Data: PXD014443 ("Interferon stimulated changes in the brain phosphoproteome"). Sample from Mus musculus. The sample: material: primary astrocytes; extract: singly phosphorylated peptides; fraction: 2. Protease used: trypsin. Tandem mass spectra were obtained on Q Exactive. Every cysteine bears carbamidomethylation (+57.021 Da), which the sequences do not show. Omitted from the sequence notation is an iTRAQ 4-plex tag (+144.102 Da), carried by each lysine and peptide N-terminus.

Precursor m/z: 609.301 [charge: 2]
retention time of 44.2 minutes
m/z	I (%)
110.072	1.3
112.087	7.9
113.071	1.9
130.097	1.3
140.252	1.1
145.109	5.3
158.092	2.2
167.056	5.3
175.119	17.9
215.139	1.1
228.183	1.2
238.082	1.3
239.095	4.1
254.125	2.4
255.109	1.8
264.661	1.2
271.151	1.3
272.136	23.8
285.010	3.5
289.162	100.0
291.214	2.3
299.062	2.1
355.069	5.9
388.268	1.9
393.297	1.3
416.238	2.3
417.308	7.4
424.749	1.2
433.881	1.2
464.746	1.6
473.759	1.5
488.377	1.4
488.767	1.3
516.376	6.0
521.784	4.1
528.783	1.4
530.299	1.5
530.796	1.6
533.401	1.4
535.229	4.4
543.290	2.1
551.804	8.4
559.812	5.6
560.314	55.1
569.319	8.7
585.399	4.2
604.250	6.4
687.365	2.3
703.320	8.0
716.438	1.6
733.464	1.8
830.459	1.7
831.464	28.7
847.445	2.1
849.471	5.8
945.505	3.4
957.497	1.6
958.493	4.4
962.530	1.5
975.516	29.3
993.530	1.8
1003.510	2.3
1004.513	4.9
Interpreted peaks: 175.119 is y1; 289.162 is y2; 535.229 is y4; 417.308 is b1; 516.376 is b2; 158.092 is y1-NH3; 271.151 is y2-H2O; 272.136 is y2-NH3; 604.250 is y5-H3PO4; 703.320 is y6-H3PO4; 585.399 is b3-H3PO4; 716.438 is b4-H3PO4; 831.464 is b5-H3PO4; 416.238 is b5-H3PO4^2; 945.505 is b6-H3PO4; 488.377 is a2; 560.314 is precursor-H3PO4^2; 112.087 is Imm-R-NH3; 145.109 is intact tag
Interpretation: KVS(+79.97)MDNR
Posterior probability: 0.99
Molecular formula: C41[13C]6H85N14[15N]2O17PS | Theoretical neutral mass: 1216.5879 Da | Backbone bonds with an ion: 5 of 6 | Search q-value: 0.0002 | Protein: eIF5-mimic protein 2 (Bzw1, Q9CQC6) | Organism: Mus musculus | Order not shown by the fragments: M4-D5